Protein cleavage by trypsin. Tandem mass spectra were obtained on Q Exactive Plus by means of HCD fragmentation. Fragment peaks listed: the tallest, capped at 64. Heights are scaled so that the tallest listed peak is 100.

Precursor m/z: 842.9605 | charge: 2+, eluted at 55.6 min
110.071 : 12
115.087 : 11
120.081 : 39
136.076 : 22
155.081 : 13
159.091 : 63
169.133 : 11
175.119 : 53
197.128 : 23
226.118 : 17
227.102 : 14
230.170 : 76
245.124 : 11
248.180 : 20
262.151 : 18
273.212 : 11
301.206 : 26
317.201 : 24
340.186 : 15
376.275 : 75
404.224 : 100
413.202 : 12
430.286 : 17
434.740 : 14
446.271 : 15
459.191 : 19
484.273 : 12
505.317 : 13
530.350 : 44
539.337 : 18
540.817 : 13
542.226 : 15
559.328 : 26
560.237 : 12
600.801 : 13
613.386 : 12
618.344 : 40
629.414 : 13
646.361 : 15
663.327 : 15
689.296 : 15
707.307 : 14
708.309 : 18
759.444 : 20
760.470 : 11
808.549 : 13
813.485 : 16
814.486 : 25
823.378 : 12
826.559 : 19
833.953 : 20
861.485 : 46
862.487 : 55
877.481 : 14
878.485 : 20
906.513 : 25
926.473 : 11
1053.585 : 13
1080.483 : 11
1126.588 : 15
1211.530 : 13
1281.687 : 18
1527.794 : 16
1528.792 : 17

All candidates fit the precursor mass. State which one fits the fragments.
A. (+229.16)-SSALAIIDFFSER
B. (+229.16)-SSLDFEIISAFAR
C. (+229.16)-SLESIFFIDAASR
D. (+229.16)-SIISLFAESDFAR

C - (+229.16)-SLESIFFIDAASR. Count the b and y ions that match: 3 for A, 5 for B, 13 for C and 3 for D.

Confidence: near certain, 99%
Fragment ions: y1+ = 175.12; y2+ = 262.15; y4+ = 404.22; y8+ = 926.47; y10+ = 1126.59; b1+ = 317.20; b2+ = 430.29; b3+ = 559.33; b4+ = 646.36; b5+ = 759.44; b6+ = 906.51; b7+ = 1053.59; b9+ = 1281.69; y2-NH3+ = 245.12; precursor-H2O++ = 833.95; immonium F = 120.08; tag ion = 230.17